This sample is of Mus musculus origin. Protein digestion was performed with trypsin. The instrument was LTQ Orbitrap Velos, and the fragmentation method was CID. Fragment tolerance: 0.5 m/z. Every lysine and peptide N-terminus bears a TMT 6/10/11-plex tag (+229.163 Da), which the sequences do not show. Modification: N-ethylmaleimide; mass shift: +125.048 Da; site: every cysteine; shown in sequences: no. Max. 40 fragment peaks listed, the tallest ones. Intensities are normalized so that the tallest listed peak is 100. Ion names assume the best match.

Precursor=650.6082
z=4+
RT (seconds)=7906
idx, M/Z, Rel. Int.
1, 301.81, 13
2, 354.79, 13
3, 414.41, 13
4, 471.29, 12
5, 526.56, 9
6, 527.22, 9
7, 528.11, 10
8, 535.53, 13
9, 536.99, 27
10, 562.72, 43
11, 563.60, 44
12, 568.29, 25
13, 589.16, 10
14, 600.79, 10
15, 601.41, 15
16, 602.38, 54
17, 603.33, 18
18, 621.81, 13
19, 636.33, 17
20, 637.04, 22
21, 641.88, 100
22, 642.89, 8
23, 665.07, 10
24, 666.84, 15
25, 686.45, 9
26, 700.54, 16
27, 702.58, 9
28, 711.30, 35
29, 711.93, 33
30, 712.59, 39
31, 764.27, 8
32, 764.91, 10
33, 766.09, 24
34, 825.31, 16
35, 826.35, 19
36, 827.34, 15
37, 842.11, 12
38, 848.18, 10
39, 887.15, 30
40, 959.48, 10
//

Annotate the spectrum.
y3: 602.38
y3 2+: 301.81
y5 2+: 414.41
y7 2+: 535.53
y9 2+: 665.07
y11 2+: 764.27
b4: 686.45
b6: 959.48
b9 2+: 636.33
b11 2+: 766.09
b13 2+: 887.15
y8 2+ or b8 2+: 600.79
y10 2+ or b10 2+: 700.54
y3 13C: 603.33

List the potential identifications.
ETLLSWLQAQMQNPQPEK
Match confidence: very high